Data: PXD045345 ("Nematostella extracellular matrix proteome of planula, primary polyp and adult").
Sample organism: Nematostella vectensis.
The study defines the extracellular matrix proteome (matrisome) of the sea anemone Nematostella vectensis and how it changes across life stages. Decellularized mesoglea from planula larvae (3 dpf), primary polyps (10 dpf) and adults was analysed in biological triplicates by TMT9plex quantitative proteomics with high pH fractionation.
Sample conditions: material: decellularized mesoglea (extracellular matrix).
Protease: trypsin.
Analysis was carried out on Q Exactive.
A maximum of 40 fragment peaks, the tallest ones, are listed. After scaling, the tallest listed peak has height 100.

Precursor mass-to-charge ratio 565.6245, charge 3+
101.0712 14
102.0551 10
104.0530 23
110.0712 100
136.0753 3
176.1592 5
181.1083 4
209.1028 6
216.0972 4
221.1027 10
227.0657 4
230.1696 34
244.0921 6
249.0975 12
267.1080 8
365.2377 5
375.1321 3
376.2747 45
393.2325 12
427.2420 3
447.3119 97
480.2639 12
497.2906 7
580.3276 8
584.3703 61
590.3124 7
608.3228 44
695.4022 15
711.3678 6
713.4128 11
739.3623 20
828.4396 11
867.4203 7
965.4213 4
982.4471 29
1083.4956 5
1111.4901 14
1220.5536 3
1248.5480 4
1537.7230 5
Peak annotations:
| m/z | ion |
|---|---|
| 376.2747 | y1 |
| 447.3119 | y2 |
| 584.3703 | y3 |
| 713.4128 | y4 |
| 828.4396 | y5 |
| 393.2325 | b1 |
| 480.2639 | b2 |
| 608.3228 | b3 |
| 739.3623 | b4 |
| 867.4203 | b5 |
| 982.4471 | b6 |
| 1111.4901 | b7 |
| 1248.5480 | b8 |
| 695.4022 | y4-H2O |
| 590.3124 | b3-H2O |
| 965.4213 | b6-NH3 |
| 365.2377 | a1 |
| 580.3276 | a3 |
| 711.3678 | a4 |
| 1083.4956 | a7 |
| 1220.5536 | a8 |
| 181.1083 | HA-CO internal |
| 209.1028 | HA internal |
| 216.0972 | SQ internal |
| 244.0921 | QD internal |
| 249.0975 | EH-H2O internal |
| 267.1080 | EH internal |
| 375.1321 | MQD internal |
| 101.0712 | immonium Q |
| 102.0551 | immonium E |
| 104.0530 | immonium M |
| 110.0712 | immonium H |
| 136.0753 | immonium Y |
| 230.1696 | intact tag |
Leading candidate: [TMT6plex]-YSQMQDEHAK[TMT6plex]
Est. probability: 99%
Mods: a TMT 6/10/11-plex tag on the N-terminus and a TMT 6/10/11-plex tag on K10; Chemical formula: C67[13C]8H117N17[15N]2O23S; Calculated monoisotopic mass: 1693.8500 Da; Mass error: +1.0 ppm; Cleavages seen: 9 of 9; Protein match: Uncharacterized protein (NEMVEDRAFT_v1g242957, A7S599); Observed mass: 1693.852 Da